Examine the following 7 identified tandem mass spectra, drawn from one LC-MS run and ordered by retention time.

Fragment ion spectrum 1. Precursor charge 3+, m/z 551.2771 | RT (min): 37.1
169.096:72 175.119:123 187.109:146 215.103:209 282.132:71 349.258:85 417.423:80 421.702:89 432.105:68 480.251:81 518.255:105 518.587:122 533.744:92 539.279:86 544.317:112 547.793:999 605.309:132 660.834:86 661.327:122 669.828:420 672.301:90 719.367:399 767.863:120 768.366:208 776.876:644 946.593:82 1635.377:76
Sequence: VDVEDHRQELQAGR, 0.99
Precursor mass error: +1.3 ppm
Order not fixed by the main ion series: H6-E9, L10-G13
Assigned peaks:
mz,ion
175.119,y(1)
187.109,a(2)
215.103,b(2)
518.255,y(13)^3
518.587,y(13)^3 iso1
539.279,y(9)-NH3^2
544.317,y(5)
547.793,y(9)^2
605.309,y(10)^2
660.834,y(11)-H2O^2
661.327,y(11)-NH3^2
669.828,y(11)^2
719.367,y(12)^2
767.863,y(13)-H2O^2
768.366,y(13)-NH3^2
776.876,y(13)^2

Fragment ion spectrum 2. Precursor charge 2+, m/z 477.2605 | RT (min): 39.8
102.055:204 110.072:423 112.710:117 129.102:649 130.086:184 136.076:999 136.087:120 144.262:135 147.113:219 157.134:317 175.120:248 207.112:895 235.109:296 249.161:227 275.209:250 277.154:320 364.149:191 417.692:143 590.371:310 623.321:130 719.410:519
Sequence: AYEMALKK, 0.98
Precursor mass error: +1.3 ppm
Taxon: Mus musculus
Order not fixed by the main ion series: A1-Y2, M4-L6
Assigned peaks:
mz,ion
102.055,immonium E
129.102,y(1)-H2O
130.086,y(1)-NH3
136.076,immonium Y
147.113,y(1)
207.112,a(2)
235.109,b(2)
275.209,y(2)
364.149,b(3)
590.371,y(5)
719.410,y(6)

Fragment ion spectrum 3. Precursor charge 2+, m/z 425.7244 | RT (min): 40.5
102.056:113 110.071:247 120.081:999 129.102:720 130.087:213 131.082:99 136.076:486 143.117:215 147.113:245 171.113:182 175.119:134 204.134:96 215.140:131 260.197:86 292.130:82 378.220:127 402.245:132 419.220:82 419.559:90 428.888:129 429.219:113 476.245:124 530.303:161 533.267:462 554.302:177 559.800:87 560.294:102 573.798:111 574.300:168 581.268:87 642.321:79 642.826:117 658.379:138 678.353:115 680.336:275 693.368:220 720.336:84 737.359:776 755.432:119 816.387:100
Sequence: LGFGTNNK, 0.99
Precursor mass error: -0.3 ppm
Taxon: Mus musculus
Order not fixed by the main ion series: G4-N7
Assigned peaks:
mz,ion
120.081,immonium F
129.102,y(1)-H2O
130.087,y(1)-NH3
143.117,a(2)
147.113,y(1)
171.113,b(2)
533.267,y(5)
680.336,y(6)
720.336,y(7)-NH3
737.359,y(7)

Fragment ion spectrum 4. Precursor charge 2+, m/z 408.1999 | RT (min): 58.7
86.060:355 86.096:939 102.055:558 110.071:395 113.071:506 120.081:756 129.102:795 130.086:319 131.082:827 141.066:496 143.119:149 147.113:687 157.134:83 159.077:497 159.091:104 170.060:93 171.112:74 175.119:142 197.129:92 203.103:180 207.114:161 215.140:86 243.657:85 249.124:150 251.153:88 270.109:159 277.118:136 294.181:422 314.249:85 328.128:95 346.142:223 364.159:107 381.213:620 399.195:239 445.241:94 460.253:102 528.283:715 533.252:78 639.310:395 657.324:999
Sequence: GTEFSFK, 0.98
Precursor mass error: -1.1 ppm
Taxon: Mus musculus
Order not fixed by the main ion series: G1-T2
Assigned peaks:
mz,ion
102.055,immonium E
120.081,immonium F
129.102,y(1)-H2O
130.086,y(1)-NH3
131.082,a(2)
141.066,b(2)-H2O
147.113,y(1)
159.077,b(2)
249.124,int. EF-CO
270.109,b(3)-H2O
277.118,int. EF
294.181,y(2)
381.213,y(3)
399.195,precursor-H2O^2
528.283,y(4)
639.310,y(5)-H2O
657.324,y(5)

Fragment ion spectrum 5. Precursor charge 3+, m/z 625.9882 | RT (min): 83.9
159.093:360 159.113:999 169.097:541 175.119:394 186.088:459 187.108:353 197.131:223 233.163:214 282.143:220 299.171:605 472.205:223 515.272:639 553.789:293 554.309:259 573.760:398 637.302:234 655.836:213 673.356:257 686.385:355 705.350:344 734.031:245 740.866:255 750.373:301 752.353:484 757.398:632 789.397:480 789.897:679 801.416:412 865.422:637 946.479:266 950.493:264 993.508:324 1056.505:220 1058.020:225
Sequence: QGLPATSDIKDIDSLM(ox)R, 0.99
Precursor mass error: +1.1 ppm
Taxon: Mus musculus
Order not fixed by the main ion series: Q1-G2, T6-D8, D13-M16
Assigned peaks:
mz,ion
175.119,y(1)
186.088,b(2)
282.143,b(3)-NH3
299.171,b(3)
472.205,int. PATSD
553.789,y(9)^2
637.302,y(5)
673.356,y(12)-CH4SO^2
686.385,y(6)-CH4SO
705.350,y(12)^2
740.866,y(13)^2
750.373,y(6)
752.353,b(8)-H2O
757.398,y(14)-CH4SO^2
789.397,y(14)^2
789.897,y(14)^2 iso1
801.416,y(7)-CH4SO
865.422,y(7)
993.508,y(8)

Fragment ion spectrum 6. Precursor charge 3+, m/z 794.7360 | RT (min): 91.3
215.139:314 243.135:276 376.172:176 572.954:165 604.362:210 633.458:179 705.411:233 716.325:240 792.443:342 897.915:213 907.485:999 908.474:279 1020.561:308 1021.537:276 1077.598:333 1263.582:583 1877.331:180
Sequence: LEGIDKYEDAEVLDSTSTGIVK, 0.90
Precursor mass error: +0.5 ppm
Taxon: Mus musculus
Order not fixed by the main ion series: L1-E2, G3-E11, S17-K22
Assigned peaks:
mz,ion
215.139,a(2)
243.135,b(2)
604.362,y(6)
705.411,y(7)
792.443,y(8)
907.485,y(9)
1020.561,y(10)
1263.582,b(11)

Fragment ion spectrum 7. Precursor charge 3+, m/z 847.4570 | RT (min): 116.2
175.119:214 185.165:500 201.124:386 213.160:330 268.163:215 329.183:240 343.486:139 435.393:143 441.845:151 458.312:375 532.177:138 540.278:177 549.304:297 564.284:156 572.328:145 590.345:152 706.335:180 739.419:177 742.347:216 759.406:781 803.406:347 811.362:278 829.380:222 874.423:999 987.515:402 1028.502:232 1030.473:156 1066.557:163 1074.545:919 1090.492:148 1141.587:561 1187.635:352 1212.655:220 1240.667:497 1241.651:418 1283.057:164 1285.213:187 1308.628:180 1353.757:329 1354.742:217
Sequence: VILGEDREATGVLLSIDGEDGIIR, 0.90
Precursor mass error: -0.1 ppm
Taxon: Mus musculus
Order not fixed by the main ion series: V1-I2, L3-G11, G18-D20, G21-I23
Assigned peaks:
mz,ion
175.119,y(1)
185.165,a(2)
201.124,int. LS
213.160,b(2)
329.183,int. ATGV
458.312,y(4)
759.406,y(7)
874.423,y(8)
987.515,y(9)
1066.557,b(10)-H2O
1074.545,y(10)
1141.587,b(11)
1187.635,y(11)
1212.655,y(23)-NH3^2
1240.667,b(12)
1353.757,b(13)

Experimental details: The sample is from Mus musculus. Peptides were produced with trypsin as the protease. The fragmentation method was HCD, and the measurements were made on Orbitrap Exploris 480.